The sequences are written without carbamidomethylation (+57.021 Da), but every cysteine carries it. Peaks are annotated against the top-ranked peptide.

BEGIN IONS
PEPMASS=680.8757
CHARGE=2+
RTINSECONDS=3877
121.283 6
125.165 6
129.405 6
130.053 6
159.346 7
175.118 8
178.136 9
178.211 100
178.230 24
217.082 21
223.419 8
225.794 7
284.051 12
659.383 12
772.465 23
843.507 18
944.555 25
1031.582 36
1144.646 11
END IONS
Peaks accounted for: 175.12: y1 | 659.38: y4 | 772.47: y5 | 843.51: y6 | 944.56: y7 | 1031.58: y8 | 1144.65: y9 | 217.08: b2
Proposed sequence: TDISTALK[GG]EIR (confident)
Modifications: a diglycine remnant of ubiquitin on K8 | Precursor error: +0.8 ppm | Cleavages seen: 7 of 10 | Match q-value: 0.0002

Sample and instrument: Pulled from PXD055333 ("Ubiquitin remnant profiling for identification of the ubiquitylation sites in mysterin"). The sample originates from Homo sapiens. Conditions of this sample: strain: HEK293T; material: cells; extract: K-ε-GG ubiquitin remnant peptide enrichment. Enzymatic digestion was performed using trypsin. Spectra were acquired by HCD fragmentation; the instrument was Orbitrap Fusion Lumos.